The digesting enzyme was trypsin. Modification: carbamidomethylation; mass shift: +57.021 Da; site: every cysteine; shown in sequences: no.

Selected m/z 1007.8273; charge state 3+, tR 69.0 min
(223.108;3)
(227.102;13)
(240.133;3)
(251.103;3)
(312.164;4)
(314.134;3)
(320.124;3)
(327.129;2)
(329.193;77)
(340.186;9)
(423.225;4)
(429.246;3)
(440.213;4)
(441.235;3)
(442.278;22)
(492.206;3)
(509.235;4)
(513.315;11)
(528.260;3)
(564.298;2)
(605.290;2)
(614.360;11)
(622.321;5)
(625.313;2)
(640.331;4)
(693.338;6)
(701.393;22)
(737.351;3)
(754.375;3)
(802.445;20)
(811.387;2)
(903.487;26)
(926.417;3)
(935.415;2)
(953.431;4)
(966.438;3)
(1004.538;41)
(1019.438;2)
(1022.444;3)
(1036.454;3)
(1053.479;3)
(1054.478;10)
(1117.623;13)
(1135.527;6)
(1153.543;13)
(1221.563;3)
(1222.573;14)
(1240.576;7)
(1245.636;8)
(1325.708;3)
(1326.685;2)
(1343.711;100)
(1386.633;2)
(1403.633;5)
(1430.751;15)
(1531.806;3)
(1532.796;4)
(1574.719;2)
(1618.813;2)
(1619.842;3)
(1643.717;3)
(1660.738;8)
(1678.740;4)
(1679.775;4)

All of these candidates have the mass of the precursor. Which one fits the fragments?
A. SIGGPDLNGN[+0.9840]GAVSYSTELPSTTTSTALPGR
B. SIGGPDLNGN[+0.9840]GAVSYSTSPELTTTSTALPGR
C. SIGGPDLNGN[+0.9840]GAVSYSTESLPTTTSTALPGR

B, which is SIGGPDLNGN[+0.9840]GAVSYSTSPELTTTSTALPGR.

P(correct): 0.95
Marked peaks: y13 at 1343.711, y3 at 329.193, y10 at 1004.538, y9 at 903.487, y4 at 442.278, y7 at 701.393, y8 at 802.445, y14 at 1430.751, b14-H2O at 1222.573, b13 at 1153.543, y11 at 1117.623, PE internal at 227.102, y5 at 513.315, y6 at 614.360, b12 at 1054.478, PEL internal at 340.186, b18-H2O at 1660.738, b14 at 1240.576, b13-H2O at 1135.527, b15 at 1403.633, b7-H2O at 622.321, y3-NH3 at 312.164, b7 at 640.331, b6-H2O at 509.235, b18 at 1678.740, PDLN internal at 440.213, b12-H2O at 1036.454, y13-H2O at 1325.708, PELT internal at 441.235, SY-CO internal at 223.108, b10 at 926.417, b8 at 754.375, y15 at 1531.806, SPE internal at 314.134, b8-NH3 at 737.351, b3-H2O at 240.133, SY internal at 251.103, y16 at 1618.813, GGPD internal at 327.129, b15-NH3 at 1386.633, b9 at 811.387, b17-NH3 at 1574.719, y13-NH3 at 1326.685